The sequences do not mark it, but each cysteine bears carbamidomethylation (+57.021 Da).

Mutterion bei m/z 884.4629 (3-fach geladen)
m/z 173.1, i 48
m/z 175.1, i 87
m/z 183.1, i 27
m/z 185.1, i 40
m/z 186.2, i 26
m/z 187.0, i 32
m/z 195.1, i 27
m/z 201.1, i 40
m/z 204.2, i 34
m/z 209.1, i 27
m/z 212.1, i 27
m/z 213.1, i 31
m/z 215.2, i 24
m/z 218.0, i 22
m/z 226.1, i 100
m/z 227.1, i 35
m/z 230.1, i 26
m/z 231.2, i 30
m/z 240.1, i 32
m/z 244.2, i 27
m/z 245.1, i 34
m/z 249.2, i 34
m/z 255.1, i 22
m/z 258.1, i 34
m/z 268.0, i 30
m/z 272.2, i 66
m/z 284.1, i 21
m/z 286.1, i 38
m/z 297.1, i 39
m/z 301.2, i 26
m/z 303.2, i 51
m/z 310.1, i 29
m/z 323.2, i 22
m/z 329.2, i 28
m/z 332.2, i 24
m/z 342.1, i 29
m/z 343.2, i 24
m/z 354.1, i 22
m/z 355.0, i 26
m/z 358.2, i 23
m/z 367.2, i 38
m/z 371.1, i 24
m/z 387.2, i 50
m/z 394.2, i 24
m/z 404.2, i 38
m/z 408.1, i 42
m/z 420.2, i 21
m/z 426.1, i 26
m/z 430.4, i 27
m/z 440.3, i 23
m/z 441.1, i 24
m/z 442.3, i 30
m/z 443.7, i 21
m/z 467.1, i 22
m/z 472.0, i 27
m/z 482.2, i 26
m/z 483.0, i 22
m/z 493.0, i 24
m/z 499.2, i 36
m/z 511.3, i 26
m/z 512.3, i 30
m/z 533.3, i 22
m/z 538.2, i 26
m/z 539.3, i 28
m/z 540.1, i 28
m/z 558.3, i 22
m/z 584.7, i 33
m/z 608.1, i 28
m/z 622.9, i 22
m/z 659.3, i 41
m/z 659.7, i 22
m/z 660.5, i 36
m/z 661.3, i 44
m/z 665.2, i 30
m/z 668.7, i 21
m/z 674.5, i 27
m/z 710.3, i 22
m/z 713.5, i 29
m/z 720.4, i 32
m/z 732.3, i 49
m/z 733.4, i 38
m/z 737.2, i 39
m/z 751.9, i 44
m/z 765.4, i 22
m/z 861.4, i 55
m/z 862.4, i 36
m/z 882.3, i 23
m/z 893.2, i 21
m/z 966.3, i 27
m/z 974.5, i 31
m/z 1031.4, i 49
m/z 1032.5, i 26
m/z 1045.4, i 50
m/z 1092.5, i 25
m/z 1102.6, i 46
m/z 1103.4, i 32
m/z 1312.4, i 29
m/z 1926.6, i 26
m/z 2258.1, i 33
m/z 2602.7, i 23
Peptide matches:
#1 EANKIIREHEDTLAGIEATGVTQR	0.99
PTMs: none | Molecular formula: C111H187N35O40 | Calculated mass: 2650.3675 Da | Error: -0.2 ppm | Intensity explained: 29% | Source protein: Protein YciN (yciN, P0AB63) | Stretches of unproven order: E1-A2, N3-K4, I5-D11, T12-L13, T19-V21
Peak assignments:
m/z 173.1: a2
m/z 175.1: y1
m/z 183.1: b2-H2O
m/z 201.1: b2
m/z 286.1: y2-NH3
m/z 297.1: b3-H2O
m/z 303.2: y2
m/z 404.2: y3
m/z 426.1: b4-NH3
m/z 538.2: b5-H2O
m/z 539.3: b5-NH3
m/z 659.3: y13^2
m/z 661.3: y6
m/z 710.3: b12-NH3^2 or b12-H2O^2
m/z 732.3: y7
m/z 737.2: y20^3
m/z 861.4: y8
m/z 862.4: y8 iso1
m/z 974.5: y9
m/z 1031.4: y10
m/z 1032.5: y10 iso1
m/z 1102.6: y11
m/z 1103.4: y11 iso1

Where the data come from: Organism of origin: Escherichia coli. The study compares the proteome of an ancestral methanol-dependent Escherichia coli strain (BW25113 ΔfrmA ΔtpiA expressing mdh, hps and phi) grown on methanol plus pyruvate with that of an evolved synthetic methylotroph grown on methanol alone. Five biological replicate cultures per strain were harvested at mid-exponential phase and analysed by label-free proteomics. Sample conditions: material: cells. For digestion, trypsin was used. The instrument used was Orbitrap Fusion Lumos. Expect fragment mass errors of up to 0.5 m/z.